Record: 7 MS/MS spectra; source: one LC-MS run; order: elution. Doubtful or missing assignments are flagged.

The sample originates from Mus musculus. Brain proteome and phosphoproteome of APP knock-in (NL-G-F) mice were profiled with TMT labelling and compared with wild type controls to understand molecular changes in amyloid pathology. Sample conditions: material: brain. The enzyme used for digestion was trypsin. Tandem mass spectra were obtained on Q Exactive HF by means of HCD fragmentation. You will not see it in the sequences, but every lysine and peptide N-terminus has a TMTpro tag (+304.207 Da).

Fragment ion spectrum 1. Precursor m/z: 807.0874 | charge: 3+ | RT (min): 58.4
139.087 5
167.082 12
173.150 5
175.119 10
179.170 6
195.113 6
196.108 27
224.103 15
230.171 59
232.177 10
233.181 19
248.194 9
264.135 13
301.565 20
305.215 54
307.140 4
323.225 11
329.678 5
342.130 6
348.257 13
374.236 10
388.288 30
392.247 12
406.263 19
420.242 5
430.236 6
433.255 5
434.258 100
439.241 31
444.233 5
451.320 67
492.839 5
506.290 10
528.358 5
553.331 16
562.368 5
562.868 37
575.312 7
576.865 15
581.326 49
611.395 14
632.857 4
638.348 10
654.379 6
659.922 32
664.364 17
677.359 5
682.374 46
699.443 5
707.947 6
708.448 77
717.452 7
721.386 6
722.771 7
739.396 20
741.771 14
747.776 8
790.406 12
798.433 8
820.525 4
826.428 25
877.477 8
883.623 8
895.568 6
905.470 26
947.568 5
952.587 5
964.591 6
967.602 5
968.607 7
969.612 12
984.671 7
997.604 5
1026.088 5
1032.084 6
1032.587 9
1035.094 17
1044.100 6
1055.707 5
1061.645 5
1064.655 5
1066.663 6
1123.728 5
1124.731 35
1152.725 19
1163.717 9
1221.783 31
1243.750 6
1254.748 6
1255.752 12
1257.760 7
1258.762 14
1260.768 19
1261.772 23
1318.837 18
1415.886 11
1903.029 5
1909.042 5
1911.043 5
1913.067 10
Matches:
1) EFTGS[Phospho]PPPS[Phospho]ATKK, 0.99
Elemental formula: C84[13C]21H172N18[15N]6O35P2
Precursor error: -0.6 ppm
Bonds covered: 8 of 12
Protein match: TBC1 domain family member 5 (Tbc1d5, Q80XQ2)
Ions assigned: 451.320 is y1+ | 883.623 is y2+ | 984.671 is y3+ | 492.839 is y3++ | 1055.707 is y4+ | 528.358 is y4++ | 434.258 is b1+ | 581.326 is b2+ | 682.374 is b3+ | 739.396 is b4+ | 1124.731 is y5-H3PO4+ | 562.868 is y5-H3PO4++ | 1221.783 is y6-H3PO4+ | 611.395 is y6-H3PO4++ | 1318.837 is y7-H3PO4+ | 659.922 is y7-H3PO4++ | 1415.886 is y8-H3PO4+ | 708.448 is y8-H3PO4++ | 664.364 is b3-H2O+ | 721.386 is b4-H2O+ | 905.470 is b6-H3PO4+ | 406.263 is a1+ | 553.331 is a2+ | 654.379 is a3+ | 195.113 is PP internal | 305.215 is tag ion

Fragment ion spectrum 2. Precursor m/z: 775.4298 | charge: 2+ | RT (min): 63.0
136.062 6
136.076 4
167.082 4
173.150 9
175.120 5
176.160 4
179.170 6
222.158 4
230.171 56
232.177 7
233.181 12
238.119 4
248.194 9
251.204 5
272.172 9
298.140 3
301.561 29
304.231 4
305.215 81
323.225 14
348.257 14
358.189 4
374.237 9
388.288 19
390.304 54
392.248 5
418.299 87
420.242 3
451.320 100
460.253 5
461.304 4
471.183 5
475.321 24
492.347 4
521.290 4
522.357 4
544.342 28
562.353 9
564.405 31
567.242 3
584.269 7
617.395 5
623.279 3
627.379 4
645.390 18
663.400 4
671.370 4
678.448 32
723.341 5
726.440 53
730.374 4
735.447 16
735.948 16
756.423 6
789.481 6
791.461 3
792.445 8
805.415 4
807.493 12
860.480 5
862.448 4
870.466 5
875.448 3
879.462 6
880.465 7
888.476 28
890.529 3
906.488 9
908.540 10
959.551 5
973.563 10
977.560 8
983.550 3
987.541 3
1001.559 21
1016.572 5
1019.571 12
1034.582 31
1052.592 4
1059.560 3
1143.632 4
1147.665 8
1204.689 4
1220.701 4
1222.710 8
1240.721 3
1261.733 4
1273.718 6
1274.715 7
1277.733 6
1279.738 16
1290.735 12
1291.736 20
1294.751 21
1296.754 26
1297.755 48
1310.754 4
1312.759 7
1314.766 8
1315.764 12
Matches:
1) IGS[Phospho]TENLK, 0.70
2) IGST[Phospho]ENLK, 0.30
The fragments leave the site open.
Protein match: Microtubule-associated protein tau (Mapt, P10637)
Ions assigned, assuming the first: 451.320 is y1+ | 564.405 is y2+ | 678.448 is y3+ | 807.493 is y4+ | 908.540 is y5+ | 418.299 is b1+ | 475.321 is b2+ | 789.481 is y4-H2O+ | 890.529 is y5-H2O+ | 977.560 is y6-H3PO4+ | 1034.582 is y7-H3PO4+ | 544.342 is b3-H3PO4+ | 645.390 is b4-H3PO4+ | 888.476 is b6-H3PO4+ | 1001.559 is b7-H3PO4+ | 390.304 is a1+ | 726.440 is prec-H3PO4++ | 305.215 is tag ion

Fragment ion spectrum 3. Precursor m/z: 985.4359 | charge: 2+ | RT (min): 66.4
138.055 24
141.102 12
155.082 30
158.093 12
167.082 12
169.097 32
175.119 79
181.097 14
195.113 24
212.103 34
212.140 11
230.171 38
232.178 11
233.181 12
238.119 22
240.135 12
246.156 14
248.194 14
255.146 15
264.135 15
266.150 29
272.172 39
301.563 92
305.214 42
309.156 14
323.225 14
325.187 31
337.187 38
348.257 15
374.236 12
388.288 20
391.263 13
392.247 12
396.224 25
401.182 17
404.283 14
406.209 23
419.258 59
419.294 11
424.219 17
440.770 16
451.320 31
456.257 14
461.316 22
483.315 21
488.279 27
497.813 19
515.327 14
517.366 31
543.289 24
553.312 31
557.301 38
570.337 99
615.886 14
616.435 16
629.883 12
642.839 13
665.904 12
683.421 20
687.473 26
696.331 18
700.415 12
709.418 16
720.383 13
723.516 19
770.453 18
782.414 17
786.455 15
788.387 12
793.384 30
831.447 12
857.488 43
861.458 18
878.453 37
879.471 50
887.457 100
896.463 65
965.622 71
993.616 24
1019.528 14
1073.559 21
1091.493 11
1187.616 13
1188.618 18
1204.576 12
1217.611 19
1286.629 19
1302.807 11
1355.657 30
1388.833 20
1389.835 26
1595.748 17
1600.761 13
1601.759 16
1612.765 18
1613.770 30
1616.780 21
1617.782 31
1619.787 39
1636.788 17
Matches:
1) NS[Phospho]S[Phospho]GSSESSLPNLAR, 0.85
2) NS[Phospho]SGS[Phospho]SESSLPNLAR, 0.10
The fragments leave the site open.
Elemental formula: C67[13C]7H127N21[15N]2O35P2
Precursor error: +2.9 ppm
Bonds covered: 9 of 14
Protein match: AP2-associated protein kinase 1 (Aak1, Q3UHJ0)
Ions assigned, assuming the first: 175.119 is y1+ | 246.156 is y2+ | 570.337 is y5+ | 683.421 is y6+ | 770.453 is y7+ | 857.488 is y8+ | 1073.559 is y10+ | 1217.611 is y12+ | 419.258 is b1+ | 158.093 is y1-NH3+ | 456.257 is y4-NH3+ | 553.312 is y5-NH3+ | 1286.629 is y13-H3PO4+ | 488.279 is b2-H3PO4+ | 391.263 is a1+ | 305.214 is tag ion

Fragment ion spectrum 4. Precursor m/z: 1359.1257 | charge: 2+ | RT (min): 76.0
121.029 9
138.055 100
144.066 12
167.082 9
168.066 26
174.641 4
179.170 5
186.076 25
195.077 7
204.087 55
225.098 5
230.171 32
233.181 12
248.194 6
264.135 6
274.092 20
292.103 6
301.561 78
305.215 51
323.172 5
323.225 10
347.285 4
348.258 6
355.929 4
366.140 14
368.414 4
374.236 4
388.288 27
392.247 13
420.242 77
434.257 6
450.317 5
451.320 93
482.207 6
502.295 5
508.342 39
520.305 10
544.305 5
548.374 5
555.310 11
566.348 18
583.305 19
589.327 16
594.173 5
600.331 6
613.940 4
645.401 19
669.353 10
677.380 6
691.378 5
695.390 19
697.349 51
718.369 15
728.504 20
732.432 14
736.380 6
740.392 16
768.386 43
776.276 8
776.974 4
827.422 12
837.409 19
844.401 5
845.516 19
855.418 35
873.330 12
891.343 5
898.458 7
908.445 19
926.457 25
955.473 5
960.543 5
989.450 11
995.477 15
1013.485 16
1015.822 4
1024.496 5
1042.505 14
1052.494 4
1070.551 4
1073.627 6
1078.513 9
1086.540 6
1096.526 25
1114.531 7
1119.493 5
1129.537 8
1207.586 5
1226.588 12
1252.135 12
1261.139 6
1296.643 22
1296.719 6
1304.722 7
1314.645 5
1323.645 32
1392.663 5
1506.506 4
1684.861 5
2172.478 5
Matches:
1) DYNASASTIS[Phospho]PPSSMEEDK, 0.98
Elemental formula: C99[13C]14H180N23[15N]4O45PS
Precursor error: -2.5 ppm
Bonds covered: 16 of 18
Protein match: Microtubule-associated protein 1B (Map1b, P14873)
Ions assigned: 451.320 is y1+ | 566.348 is y2+ | 695.390 is y3+ | 955.473 is y5+ | 1042.505 is y6+ | 1129.537 is y7+ | 1226.588 is y8+ | 1323.645 is y9+ | 420.242 is b1+ | 583.305 is b2+ | 697.349 is b3+ | 768.386 is b4+ | 855.418 is b5+ | 926.457 is b6+ | 1013.485 is b7+ | 1114.531 is b8+ | 677.380 is y3-H2O+ | 1024.496 is y6-H2O+ | 1392.663 is y10-H3PO4+ | 837.409 is b5-H2O+ | 908.445 is b6-H2O+ | 995.477 is b7-H2O+ | 1096.526 is b8-H2O+ | 1296.643 is b10-H3PO4+ | 392.247 is a1+ | 555.310 is a2+ | 669.353 is a3+ | 740.392 is a4+ | 827.422 is a5+ | 898.458 is a6+ | 1086.540 is a8+ | 305.215 is tag ion

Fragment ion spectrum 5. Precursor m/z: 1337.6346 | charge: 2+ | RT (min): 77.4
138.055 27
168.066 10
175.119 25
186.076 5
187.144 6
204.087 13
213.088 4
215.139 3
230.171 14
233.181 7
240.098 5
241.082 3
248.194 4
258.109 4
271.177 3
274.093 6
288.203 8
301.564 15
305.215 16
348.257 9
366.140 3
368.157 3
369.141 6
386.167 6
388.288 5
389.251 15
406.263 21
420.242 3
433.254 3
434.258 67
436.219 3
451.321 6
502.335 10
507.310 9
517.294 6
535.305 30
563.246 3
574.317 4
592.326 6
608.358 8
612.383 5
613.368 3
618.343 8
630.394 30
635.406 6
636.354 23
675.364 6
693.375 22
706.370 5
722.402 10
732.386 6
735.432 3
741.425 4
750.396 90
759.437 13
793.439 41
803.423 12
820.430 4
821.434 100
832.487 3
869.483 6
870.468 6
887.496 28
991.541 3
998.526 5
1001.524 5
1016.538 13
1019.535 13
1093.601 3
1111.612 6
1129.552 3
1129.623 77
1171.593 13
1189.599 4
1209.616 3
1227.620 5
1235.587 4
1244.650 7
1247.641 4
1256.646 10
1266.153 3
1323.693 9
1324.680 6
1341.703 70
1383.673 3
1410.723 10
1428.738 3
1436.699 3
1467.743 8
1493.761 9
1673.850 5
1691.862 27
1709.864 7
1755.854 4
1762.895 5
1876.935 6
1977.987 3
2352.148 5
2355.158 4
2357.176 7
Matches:
1) ETTGGAPTM[Oxidation]S[Phospho]PDLEQEQLTIR, 0.98
Elemental formula: C102[13C]7H182N27[15N]2O44PS
Precursor error: +0.6 ppm
Bonds covered: 18 of 20
Protein match: Reticulon-3 (Rtn3, Q9ES97)
Ions assigned: 175.119 is y1+ | 288.203 is y2+ | 389.251 is y3+ | 502.335 is y4+ | 630.394 is y5+ | 759.437 is y6+ | 887.496 is y7+ | 1016.538 is y8+ | 1129.623 is y9+ | 1244.650 is y10+ | 1341.703 is y11+ | 434.258 is b1+ | 535.305 is b2+ | 636.354 is b3+ | 693.375 is b4+ | 750.396 is b5+ | 821.434 is b6+ | 1019.535 is b8+ | 271.177 is y2-NH3+ | 612.383 is y5-H2O+ | 613.368 is y5-NH3+ | 741.425 is y6-H2O+ | 869.483 is y7-H2O+ | 870.468 is y7-NH3+ | 998.526 is y8-H2O+ | 1111.612 is y9-H2O+ | 1227.620 is y10-NH3+ | 1323.693 is y11-H2O+ | 1324.680 is y11-NH3+ | 1410.723 is y12-H3PO4+ | 1755.854 is y15-H3PO4+ | 517.294 is b2-H2O+ | 618.343 is b3-H2O+ | 675.364 is b4-H2O+ | 732.386 is b5-H2O+ | 803.423 is b6-H2O+ | 1001.524 is b8-H2O+ | 1235.587 is b10-H3PO4+ | 406.263 is a1+ | 507.310 is a2+ | 608.358 is a3+ | 722.402 is a5+ | 793.439 is a6+ | 991.541 is a8+ | 187.144 is LT-CO internal | 213.088 is PD internal | 215.139 is LT internal | 240.098 is EQ-H2O internal | 258.109 is EQ internal | 368.157 is QEQ-H2O internal | 386.167 is QEQ internal | 305.215 is tag ion

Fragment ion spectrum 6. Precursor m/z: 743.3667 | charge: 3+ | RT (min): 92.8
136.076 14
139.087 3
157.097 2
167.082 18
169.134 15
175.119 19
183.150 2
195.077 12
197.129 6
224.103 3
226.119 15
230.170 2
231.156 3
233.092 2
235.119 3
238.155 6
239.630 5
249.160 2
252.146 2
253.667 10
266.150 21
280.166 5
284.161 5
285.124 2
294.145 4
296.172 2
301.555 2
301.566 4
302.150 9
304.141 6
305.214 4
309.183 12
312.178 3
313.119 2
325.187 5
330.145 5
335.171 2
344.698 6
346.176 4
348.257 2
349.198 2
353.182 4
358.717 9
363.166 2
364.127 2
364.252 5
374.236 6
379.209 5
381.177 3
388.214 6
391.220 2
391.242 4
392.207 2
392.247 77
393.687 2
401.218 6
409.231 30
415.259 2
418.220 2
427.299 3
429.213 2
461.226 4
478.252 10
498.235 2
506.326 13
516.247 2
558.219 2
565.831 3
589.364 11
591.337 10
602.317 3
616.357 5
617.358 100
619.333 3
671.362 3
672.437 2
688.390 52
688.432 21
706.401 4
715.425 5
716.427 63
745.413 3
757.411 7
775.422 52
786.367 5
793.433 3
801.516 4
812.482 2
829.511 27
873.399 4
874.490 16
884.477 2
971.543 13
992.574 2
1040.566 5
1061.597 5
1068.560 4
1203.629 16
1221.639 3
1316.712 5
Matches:
1) SPQVLYS[Phospho]PVSPLS[Phospho]PHR, 0.99
Elemental formula: C88[13C]7H153N23[15N]2O32P2
Precursor error: +0.8 ppm
Bonds covered: 10 of 15
Protein match: Protein bassoon (Bsn, O88737)
Ions assigned: 175.119 is y1+ | 312.178 is y2+ | 409.231 is y3+ | 786.367 is y6+ | 393.687 is y6++ | 873.399 is y7+ | 392.247 is b1+ | 617.358 is b3+ | 716.427 is b4+ | 829.511 is b5+ | 992.574 is b6+ | 391.220 is y3-H2O+ | 392.207 is y3-NH3+ | 478.252 is y4-H3PO4+ | 558.219 is y4-H2O+ | 239.630 is y4-H3PO4++ | 591.337 is y5-H3PO4+ | 296.172 is y5-H3PO4++ | 688.390 is y6-H3PO4+ | 344.698 is y6-H3PO4++ | 775.422 is y7-H3PO4+ | 388.214 is y7-H3PO4++ | 874.490 is y8-H3PO4+ | 971.543 is y9-H3PO4+ | 812.482 is b5-NH3+ | 1061.597 is b7-H3PO4+ | 364.252 is a1+ | 589.364 is a3+ | 688.432 is a4+ | 801.516 is a5+ | 169.134 is PV-CO internal | 197.129 is PV internal | 226.119 is PQ internal | 235.119 is PH internal | 266.150 is PVS-H2O internal | 284.161 is PVS internal | 325.187 is PQV internal | 364.127 is S[Phospho]PV internal | 136.076 is imm Y | 305.214 is tag ion

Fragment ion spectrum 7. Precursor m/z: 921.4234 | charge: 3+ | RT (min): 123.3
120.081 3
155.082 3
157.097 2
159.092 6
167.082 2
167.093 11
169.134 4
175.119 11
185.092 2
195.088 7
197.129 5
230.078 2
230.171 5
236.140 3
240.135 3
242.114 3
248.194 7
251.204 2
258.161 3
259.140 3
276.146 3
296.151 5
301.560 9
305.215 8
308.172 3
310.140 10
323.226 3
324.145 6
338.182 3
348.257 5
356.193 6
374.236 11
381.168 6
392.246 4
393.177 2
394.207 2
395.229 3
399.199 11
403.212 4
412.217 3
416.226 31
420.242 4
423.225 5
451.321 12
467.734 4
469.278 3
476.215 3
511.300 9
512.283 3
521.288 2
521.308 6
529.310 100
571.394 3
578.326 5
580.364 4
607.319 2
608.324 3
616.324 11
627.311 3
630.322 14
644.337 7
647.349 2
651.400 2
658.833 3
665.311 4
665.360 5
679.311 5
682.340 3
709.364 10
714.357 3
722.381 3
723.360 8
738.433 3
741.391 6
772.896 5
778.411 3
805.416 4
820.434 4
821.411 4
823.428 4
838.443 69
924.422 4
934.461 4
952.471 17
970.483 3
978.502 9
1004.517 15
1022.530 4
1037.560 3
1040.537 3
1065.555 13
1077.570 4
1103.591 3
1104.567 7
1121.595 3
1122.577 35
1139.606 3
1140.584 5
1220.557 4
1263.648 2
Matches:
1) S[Phospho]FGSGTELGHWVTT[Phospho]PPDIPGSR, 0.80
2) S[Phospho]FGSGTELGHWVT[Phospho]TPPDIPGSR, 0.15
The fragments leave the site open.
Protein match: Mitochondrial outer membrane protein SLC25A46 (Slc25a46, Q9CQS4)
Ions assigned, assuming the first: 175.119 is y1+ | 416.226 is y4+ | 529.310 is y5+ | 644.337 is y6+ | 741.391 is y7+ | 838.443 is y8+ | 1220.557 is b9+ | 679.311 is b10++ | 399.199 is y4-NH3+ | 511.300 is y5-H2O+ | 512.283 is y5-NH3+ | 627.311 is y6-NH3+ | 820.434 is y8-H2O+ | 821.411 is y8-NH3+ | 1022.530 is y10-H3PO4+ | 1121.595 is y11-H3PO4+ | 521.308 is b2-H3PO4+ | 578.326 is b3-H3PO4+ | 665.360 is b4-H3PO4+ | 722.381 is b5-H3PO4+ | 823.428 is b6-H3PO4+ | 952.471 is b7-H3PO4+ | 1065.555 is b8-H3PO4+ | 1122.577 is b9-H3PO4+ | 630.322 is b10-H3PO4++ | 723.360 is b11-H3PO4++ | 772.896 is b12-H3PO4++ | 155.082 is PG internal | 167.093 is GH-CO internal | 195.088 is GH internal | 242.114 is PGS internal | 296.151 is HW-CO internal | 308.172 is LGH internal | 310.140 is PPD internal | 324.145 is HW internal | 381.168 is GHW internal | 423.225 is PPDI internal | 120.081 is imm F | 159.092 is imm W | 305.215 is tag ion